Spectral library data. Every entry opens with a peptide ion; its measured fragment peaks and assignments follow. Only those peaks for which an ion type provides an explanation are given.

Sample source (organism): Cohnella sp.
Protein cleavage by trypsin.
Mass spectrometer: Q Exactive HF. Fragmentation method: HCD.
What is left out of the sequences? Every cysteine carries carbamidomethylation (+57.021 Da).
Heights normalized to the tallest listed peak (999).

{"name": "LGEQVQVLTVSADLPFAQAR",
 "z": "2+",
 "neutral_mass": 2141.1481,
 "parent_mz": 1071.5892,
 "peakList": {"175.120": [101, "y(1)"], "187.072": [102, "int(GE)"], "228.135": [101, "int(QV)"], "246.158": [76, "y(2)"], "300.157": [134, "b(3)"], "315.131": [175, "int(GEQ)"], "341.220": [95, "int(QVL)"], "356.194": [105, "int(QVQ)"], "414.200": [104, "int(GEQV)"], "428.214": [299, "b(4)"], "445.251": [74, "y(4)"], "499.286": [118, "a(5)"], "509.269": [78, "b(5)-H2O"], "527.284": [232, "b(5)"], "638.320": [124, "b(6)-NH3"], "655.346": [244, "b(6)"], "689.373": [488, "y(6)"], "736.394": [75, "b(7)-H2O"], "737.383": [82, "b(7)-NH3"], "754.411": [330, "b(7)"], "802.457": [426, "y(7)"], "867.490": [120, "b(8)"], "917.487": [190, "y(8)"], "950.531": [145, "b(9)-H2O"], "988.516": [196, "y(9)"], "1049.594": [104, "b(10)-H2O"], "1075.554": [999, "y(10)"], "1174.619": [303, "y(11)"], "1275.671": [602, "y(12)"], "1388.756": [625, "y(13)"], "1487.834": [212, "y(14)"], "1615.880": [235, "y(15)"]}}
Chance of being right: 0.99